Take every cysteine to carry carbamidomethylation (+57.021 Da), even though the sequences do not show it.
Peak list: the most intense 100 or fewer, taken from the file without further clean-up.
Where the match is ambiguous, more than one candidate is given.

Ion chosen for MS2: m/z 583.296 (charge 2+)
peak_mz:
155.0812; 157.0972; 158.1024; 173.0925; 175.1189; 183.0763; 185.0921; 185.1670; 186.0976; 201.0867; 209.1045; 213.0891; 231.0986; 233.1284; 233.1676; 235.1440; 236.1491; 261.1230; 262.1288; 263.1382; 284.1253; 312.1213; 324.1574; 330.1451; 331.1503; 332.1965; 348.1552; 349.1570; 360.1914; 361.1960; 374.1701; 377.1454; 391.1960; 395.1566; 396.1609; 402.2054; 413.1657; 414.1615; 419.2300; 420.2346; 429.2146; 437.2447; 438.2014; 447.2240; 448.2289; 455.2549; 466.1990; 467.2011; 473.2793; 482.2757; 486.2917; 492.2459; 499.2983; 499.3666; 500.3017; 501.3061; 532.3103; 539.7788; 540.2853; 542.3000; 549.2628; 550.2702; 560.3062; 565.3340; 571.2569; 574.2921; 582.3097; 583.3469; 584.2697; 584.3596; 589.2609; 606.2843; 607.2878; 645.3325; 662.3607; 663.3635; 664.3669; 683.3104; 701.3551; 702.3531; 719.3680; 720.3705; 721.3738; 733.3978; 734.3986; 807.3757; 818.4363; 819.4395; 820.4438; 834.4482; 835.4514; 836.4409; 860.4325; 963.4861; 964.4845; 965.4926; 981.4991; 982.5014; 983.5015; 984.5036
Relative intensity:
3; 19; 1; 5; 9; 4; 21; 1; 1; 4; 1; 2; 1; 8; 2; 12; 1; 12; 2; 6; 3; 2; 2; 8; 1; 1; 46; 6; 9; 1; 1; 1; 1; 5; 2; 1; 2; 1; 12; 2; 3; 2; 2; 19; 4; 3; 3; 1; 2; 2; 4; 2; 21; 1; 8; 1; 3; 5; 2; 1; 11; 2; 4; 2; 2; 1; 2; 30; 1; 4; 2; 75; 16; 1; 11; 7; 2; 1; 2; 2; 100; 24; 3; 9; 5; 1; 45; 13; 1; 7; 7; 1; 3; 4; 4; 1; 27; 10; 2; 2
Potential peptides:
1. SPYVLGGTSER, almost certain, 99%
Elemental formula: C50H80N14O18 | Explained intensity: 75% | Backbone bonds with an ion: 9 of 10 | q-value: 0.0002 | Protein: Probable 2,3-bisphosphoglycerate-independent phosphoglycerate mutase (apgM, O66820) | Protein positions: 362-372 | Protein's organism: Aquifex aeolicus
Marked peaks:
157.0972	a2
158.1024	a2 M+1
175.1189	y1
185.0921	b2
186.0976	b2 M+1
233.1284	internal-PY-CO
235.1440	internal-YV-CO
236.1491	internal-YV-CO M+1
261.1230	internal-PY
262.1288	internal-PY M+1
263.1382	internal-YV
330.1451	b3-H2O
331.1503	b3-H2O M+1
348.1552	b3
349.1570	b3 M+1
360.1914	y7^2
374.1701	y3-NH3
391.1960	y3
419.2300	a4
420.2346	a4 M+1
429.2146	b4-H2O
447.2240	b4
448.2289	b4 M+1
473.2793	internal-PYVL
492.2459	y4
532.3103	a5
539.7788	y10^2
540.2853	y10^2 M+1
542.3000	b5-H2O
549.2628	y5
550.2702	y5 M+1
560.3062	b5
574.2921	precursor-H2O^2
589.2609	y6-NH3
606.2843	y6
607.2878	y6 M+1
701.3551	y7-H2O
719.3680	y7
720.3705	y7 M+1
721.3738	y7 M+2
818.4363	y8
819.4395	y8 M+1
820.4438	y8 M+2
963.4861	y9-H2O
964.4845	y9-H2O M+1
965.4926	y9-H2O M+2
981.4991	y9
982.5014	y9 M+1
983.5015	y9 M+2
984.5036	y9 M+3

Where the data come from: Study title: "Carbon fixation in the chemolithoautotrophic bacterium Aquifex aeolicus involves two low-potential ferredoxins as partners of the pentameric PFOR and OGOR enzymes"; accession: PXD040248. The sample is from Aquifex aeolicus. Shotgun proteomic profiling of the chemolithoautotrophic hyperthermophile Aquifex aeolicus grown on hydrogen, thiosulfate and CO2, to check which carbon fixation enzymes (reverse TCA cycle, putative Wood-Ljungdahl-like pathway) are produced. These two runs are duplicate total-protein extracts prepared with the S-Trap method; there is no experimental contrast. Digest: trypsin. The spectra come from Q Exactive, and fragmentation was by HCD.